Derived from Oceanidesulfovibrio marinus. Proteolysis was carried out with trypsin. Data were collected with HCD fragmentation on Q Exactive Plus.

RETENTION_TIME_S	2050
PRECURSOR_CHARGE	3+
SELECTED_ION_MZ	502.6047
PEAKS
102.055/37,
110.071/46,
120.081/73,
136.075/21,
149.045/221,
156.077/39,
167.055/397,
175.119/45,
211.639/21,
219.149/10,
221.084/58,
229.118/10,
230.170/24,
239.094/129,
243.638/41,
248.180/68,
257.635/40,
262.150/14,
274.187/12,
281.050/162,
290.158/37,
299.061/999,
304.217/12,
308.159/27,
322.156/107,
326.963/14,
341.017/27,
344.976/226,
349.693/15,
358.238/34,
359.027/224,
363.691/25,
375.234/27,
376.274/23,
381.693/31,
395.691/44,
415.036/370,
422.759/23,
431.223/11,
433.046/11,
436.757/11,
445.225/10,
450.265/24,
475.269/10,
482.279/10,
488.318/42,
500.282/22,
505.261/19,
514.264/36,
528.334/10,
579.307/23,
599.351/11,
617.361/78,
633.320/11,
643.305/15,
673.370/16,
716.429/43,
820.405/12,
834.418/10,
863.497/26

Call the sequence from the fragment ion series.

The uncharged mass of the precursor at m/z 502.6047 (3+) is 1504.792 Da.

y ladder, starting at 19.018 for water plus a proton, read from the C-terminus:
y1 175.119: +156.101 = R
y2 262.150: +87.031 = S
y3 375.234: +113.084 = L/I
y4 488.318: +113.084 = L/I
y5 617.361: +129.043 = E
y6 716.429: +99.068 = V
y7 863.497: +147.068 = F
End of the y ladder to MH+: 642.30 = a gap (residues unknown)

The b series goes from the N-terminus, and its starting value is a proton (1.007):
b2 514.264: +513.257 = maybe H + M(+15.99), after taking off the terminal +229.16; order not shown
b3 643.305: +129.041 = E

What the steps support is [gap 513.257]EFVELLSR; they leave the rest open. L is written for L/I.

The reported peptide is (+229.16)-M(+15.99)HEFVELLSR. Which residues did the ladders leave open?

513.257: (+229.16)-M(+15.99)H, 513.257 by calculation
The peptide's calculated mass is 1504.791 Da.

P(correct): 0.99
Matched peaks: {"imm(E)": 102.055, "imm(H)": 110.071, "imm(F)": 120.081, "y1": 175.119, "whole tag": 230.170, "b2^2+": 257.635, "y2": 262.150, "b3^2+": 322.156, "y3": 375.234, "b4^2+": 395.691, "b5^2+": 445.225, "b2-CH4SO": 450.265, "y4": 488.318, "b2": 514.264, "b3-CH4SO": 579.307, "y5-H2O": 599.351, "y5": 617.361, "b3": 643.305, "y6": 716.429, "y7": 863.497}